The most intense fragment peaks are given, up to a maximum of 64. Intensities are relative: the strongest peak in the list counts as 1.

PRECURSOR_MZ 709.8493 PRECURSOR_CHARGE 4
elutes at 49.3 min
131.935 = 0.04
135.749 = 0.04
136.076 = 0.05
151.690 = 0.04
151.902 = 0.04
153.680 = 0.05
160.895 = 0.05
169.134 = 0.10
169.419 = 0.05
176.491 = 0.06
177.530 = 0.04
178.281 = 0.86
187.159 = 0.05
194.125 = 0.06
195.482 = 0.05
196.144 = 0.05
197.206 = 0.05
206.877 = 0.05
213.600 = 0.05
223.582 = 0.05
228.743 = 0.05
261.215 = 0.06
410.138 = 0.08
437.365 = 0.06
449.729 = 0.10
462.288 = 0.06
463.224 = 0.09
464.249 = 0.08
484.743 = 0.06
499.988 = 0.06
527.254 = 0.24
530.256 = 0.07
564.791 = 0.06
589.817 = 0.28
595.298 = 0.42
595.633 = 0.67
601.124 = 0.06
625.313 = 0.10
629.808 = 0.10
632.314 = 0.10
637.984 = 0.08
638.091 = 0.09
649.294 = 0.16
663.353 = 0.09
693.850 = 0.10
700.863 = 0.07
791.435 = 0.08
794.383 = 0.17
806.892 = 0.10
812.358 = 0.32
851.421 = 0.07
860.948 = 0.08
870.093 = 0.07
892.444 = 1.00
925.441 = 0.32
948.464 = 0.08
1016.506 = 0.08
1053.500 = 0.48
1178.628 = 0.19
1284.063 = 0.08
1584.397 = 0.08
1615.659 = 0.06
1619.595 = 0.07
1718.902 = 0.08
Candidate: DYRVDYIQPVDM(ox)FPQTAHVEAVAR [90%]
Mods: oxidation on M12
Elemental formula: C126H190N34O39S
Share of listed intensity explained: 56%
Bond coverage: 7 of 23
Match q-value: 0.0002
Protein match: Uncharacterized RNA methyltransferase YfjO (yfjO, O31545)
Protein positions: 436-459
Species: Bacillus subtilis
Fragment assignments:
y11	1178.628
y11++	589.817
y12++	663.353
y14++	794.383
y16++	892.444
y16+++	595.298
y17+++	637.984
b5	649.294
b6	812.358
b7	925.441
b7++	463.224
b8	1053.500
b8++	527.254
b10++	625.313
prec-CH4SO++++	693.850
internal-DM(ox)F	410.138
Imm-Y	136.076
y16+++ isotope	595.633

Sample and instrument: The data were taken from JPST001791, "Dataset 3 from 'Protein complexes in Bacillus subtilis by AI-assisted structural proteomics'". The sample was sourced from Bacillus subtilis subsp. subtilis str. 168. The sample: strain: 168; material: cells, soluble proteome; treatment: in-cell crosslinking with DSSO; extract: crosslinked peptides enriched by cation exchange and size exclusion chromatography. Cleaved with trypsin. The data come from Orbitrap Fusion Lumos.